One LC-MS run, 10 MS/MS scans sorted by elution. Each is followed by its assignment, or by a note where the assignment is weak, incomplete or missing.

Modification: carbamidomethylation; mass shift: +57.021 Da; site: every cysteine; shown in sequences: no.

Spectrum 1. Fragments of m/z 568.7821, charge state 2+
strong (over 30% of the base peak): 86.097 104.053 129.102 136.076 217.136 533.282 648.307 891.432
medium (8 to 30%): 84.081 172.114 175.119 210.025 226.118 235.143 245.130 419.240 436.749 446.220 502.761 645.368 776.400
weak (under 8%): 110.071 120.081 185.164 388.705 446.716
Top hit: MLDKDNPFR picked at isotope +1, confident, 99%
Modifications: none
Calculated monoisotopic mass: 1134.5492 Da
Matched intensity: 70%
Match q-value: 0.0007
Protein: Dipeptide ABC transporter-periplasmic binding protein (dppA-III, Q88PG5)
Taxon: Pseudomonas putida
Labelled peaks: 175.119: y1 +R | 419.240: y3 +PF | 533.282: y4 +N | 648.307: y5 +D | 776.400: y6 +K | 388.705: y6++ | 891.432: y7 +D | 446.220: y7++ | 502.761: y8++ +L | 245.130: b2 +ML | 217.136: a2 | 84.081: K-NH3 immonium | 86.097: L/I immonium | 104.053: M immonium | 120.081: F immonium

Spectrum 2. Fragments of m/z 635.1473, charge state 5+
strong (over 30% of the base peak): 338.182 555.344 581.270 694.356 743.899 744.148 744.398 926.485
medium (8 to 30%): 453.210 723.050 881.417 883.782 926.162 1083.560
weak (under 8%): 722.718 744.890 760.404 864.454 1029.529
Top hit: VVPVKIEEAPVKGGRPYLVCN(deam)GLLQDYR picked at isotope +1, possible, 55% / VVPVKIEEAPVKGGRPYLVCNGLLQDYR picked at isotope +2, unlikely, 5%
The 1 Da shift has two readings: isotope or deamidation.
Labelled peaks for the leading candidate: 338.182: y2 +YR | 453.210: y3 +D | 581.270: y4 +Q | 694.356: y5 +L | 864.454: y7 +GL | 926.162: y24+++

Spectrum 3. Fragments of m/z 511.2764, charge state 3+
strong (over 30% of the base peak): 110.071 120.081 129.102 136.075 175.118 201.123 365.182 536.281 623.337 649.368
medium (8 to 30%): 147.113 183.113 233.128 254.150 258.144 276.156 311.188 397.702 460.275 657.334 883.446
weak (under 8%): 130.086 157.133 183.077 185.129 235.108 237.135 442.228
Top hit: DLVHAIPYYAIQ(deam)K, confident, 98%
Modifications: deamidation on Q12
Calculated monoisotopic mass: 1530.8082 Da
Matched intensity: 64%
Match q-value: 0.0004
Protein: Aconitate hydratase B (acnB, Q88KF1)
Taxon: Pseudomonas putida
Labelled peaks: 147.113: y1 +K | 276.156: y2 +Q(deam) | 460.275: y4 +AI | 623.337: y5 +Y | 883.446: y7 +PY | 442.228: y7++ | 233.128: b4++ | 536.281: b5 +A | 649.368: b6 +I | 129.102: y1-H2O | 130.086: y1-NH3 | 258.144: y2-H2O | 201.123: a2 | 157.133: internal AI-CO | 185.129: internal AI | 235.108: internal YA | 237.135: internal VH | 110.071: H immonium | 136.075: Y immonium

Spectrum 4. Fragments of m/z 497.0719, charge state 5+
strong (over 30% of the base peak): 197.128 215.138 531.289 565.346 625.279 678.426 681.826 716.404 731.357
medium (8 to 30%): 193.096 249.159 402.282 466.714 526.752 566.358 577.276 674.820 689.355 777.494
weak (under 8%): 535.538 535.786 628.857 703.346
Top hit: EIVAEHGFELVDHNLVLYVRK picked at isotope +1, probable, 90%
Modifications: none
Calculated monoisotopic mass: 2479.3223 Da
Matched intensity: 40%
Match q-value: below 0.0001
Protein: Ferric uptake regulation protein (fur, Q52083)
Taxon: Pseudomonas putida
Labelled peaks: 402.282: y3 +VRK | 565.346: y4 +Y | 678.426: y5 +L | 777.494: y6 +V | 628.857: y10++ | 215.138: a2

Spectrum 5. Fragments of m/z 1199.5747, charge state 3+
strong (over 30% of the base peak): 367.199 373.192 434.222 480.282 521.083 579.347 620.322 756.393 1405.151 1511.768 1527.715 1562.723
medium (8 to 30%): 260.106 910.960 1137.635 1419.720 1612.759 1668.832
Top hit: QMLATSGVPCVHMMELNGEPGALSVGFSQHQAGR, possible, 40% / QMLVASGVPCVHMMELNGEPGALSVGFSQHQAGR picked at isotope +2, unlikely, 15%
Different peptides fit this precursor.
Labelled peaks for the leading candidate: 1511.768: y15 | 756.393: y15++ | 1405.151: y26++ | 1612.759: y31++ | 260.106: b2 +QM | 373.192: b3 +L

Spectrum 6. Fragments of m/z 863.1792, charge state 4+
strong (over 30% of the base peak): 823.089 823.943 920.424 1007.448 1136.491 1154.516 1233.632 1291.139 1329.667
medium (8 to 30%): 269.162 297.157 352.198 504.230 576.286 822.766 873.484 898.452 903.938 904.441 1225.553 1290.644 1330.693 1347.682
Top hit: AGPAMDNVLNPLIQAHPATIQAAFSGSAEHYTR picked at isotope +1, possible, 40% / AGPAMDNVLN(deam)PLIQAHPATIQAAFSGSAEHYTR, unlikely, 30% / AGPAMDN(deam)VLNPLIQAHPATIQAAFSGSAEHYTR, unlikely, 15%
Protein: Uncharacterized protein (PP_3150, Q88I51)
Taxon: Pseudomonas putida
Labelled peaks for the leading candidate: 576.286: y4 | 920.424: y8 | 1007.448: y9 +S | 504.230: y9++ | 1154.516: y10 +F | 1225.553: y11 +A | 903.938: y17++ | 1233.632: y23++ | 1290.644: y24++ +N | 898.452: y25+++ +L | 297.157: b4 | 1136.491: y10-H2O | 904.441: y17++ isotope | 1291.139: y24++ isotope

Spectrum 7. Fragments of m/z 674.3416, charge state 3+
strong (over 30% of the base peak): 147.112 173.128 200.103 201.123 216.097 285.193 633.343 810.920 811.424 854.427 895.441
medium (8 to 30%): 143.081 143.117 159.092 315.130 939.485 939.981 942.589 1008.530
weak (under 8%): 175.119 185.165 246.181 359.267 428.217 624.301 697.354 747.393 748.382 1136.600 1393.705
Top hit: AAGLSGAVEQQLFDAMQRK picked at isotope +1, likely, 80%
Labelled peaks: 147.112: y1 +K | 633.343: y5 | 748.382: y6 +D | 895.441: y7 +F | 1008.530: y8 +L | 1136.600: y9 +Q | 1393.705: y11 +EQ | 697.354: y11++ | 810.920: y14++ +GAV | 854.427: y15++ +S | 939.485: y17++ +GL | 143.081: b2 +AA | 200.103: b3 +G | 624.301: y10-NH3++ | 173.128: internal LS-CO | 201.123: internal LS | 216.097: internal SGA | 428.217: internal AVEQ | 811.424: y14++ isotope | 939.981: y17++ isotope

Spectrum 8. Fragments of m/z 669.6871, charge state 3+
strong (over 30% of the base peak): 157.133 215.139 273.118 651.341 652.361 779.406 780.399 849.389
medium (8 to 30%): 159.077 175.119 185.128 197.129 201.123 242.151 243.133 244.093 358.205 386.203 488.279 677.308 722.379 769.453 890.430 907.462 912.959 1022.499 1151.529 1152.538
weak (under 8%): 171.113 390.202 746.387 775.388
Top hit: SANILGLAIEDQGAYEIAR picked at isotope +3, confident, 99%
Modifications: none
Calculated monoisotopic mass: 2003.0324 Da
Matched intensity: 78%
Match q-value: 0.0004
Protein: Holliday junction branch migration complex subunit RuvB (ruvB, Q88NJ0)
Taxon: Pseudomonas putida
Labelled peaks: 175.119: y1 +R | 488.279: y4 +EIA | 651.341: y5 +Y | 722.379: y6 +A | 779.406: y7 +G | 390.202: y7++ | 907.462: y8 +Q | 1022.499: y9 +D | 1151.529: y10 +E | 159.077: b2 +SA | 273.118: b3 +N | 386.203: b4 +I | 890.430: y8-NH3 | 652.361: b7-NH3 | 358.205: a4 | 157.133: internal LA-CO | 171.113: internal LG | 185.128: internal LA | 215.139: internal IE-CO | 242.151: internal GLA | 243.133: internal IE | 244.093: internal DQ | 1152.538: y10 isotope

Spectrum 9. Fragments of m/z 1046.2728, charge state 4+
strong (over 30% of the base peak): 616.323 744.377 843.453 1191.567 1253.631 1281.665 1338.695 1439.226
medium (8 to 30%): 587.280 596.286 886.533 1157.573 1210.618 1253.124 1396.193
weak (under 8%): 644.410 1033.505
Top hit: TLTRLDSDMSALSDLGSSTQQLWCGKDTNIELLTAALR picked at isotope +1, unlikely, 20% / TLTRLDSDMSALSDLGSSTQQLWCGKDTN(deam)IELLTAALR, unlikely, 15% / TLTRLDSDMSALSDLGSSTQQ(deam)LWCGKDTNIELLTAALR, unlikely, 10% / TLTRLDSDMSALSDLGSSTQ(deam)QLWCGKDTNIELLTAALR, unlikely, 10%
Labelled peaks for the leading candidate: 644.410: y6 | 886.533: y8 +EL | 1253.124: y22++ | 1281.665: y23++ +G | 1439.226: y26++ +SDL | 1033.505: b9 | 1191.567: b11 +SA | 596.286: b11++ | 587.280: b11-H2O++ | 1253.631: y22++ isotope

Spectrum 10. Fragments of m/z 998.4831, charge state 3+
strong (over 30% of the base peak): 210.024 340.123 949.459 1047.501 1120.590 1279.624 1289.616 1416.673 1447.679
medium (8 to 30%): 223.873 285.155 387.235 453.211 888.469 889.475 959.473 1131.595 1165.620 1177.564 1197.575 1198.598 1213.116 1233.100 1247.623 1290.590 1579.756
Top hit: FPAVNASIDGNDIVYHGFADVGVAVSSDR picked at isotope +1, possible, 50% / FPAVNASIDGN(deam)DIVYHGFADVGVAVSSDR, unlikely, 5%
The 1 Da shift has two readings: isotope or deamidation.
Labelled peaks for the leading candidate: 889.475: y9 | 1279.624: y13 | 1416.673: y14 +H | 1579.756: y15 +Y | 1289.616: y25++ | 959.473: b18++ | 285.155: internal AVN

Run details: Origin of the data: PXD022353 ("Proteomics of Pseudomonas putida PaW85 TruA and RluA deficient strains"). The sample derives from Pseudomonas putida KT2440. Digestion of the proteins employed trypsin. Instrument | LTQ Orbitrap XL.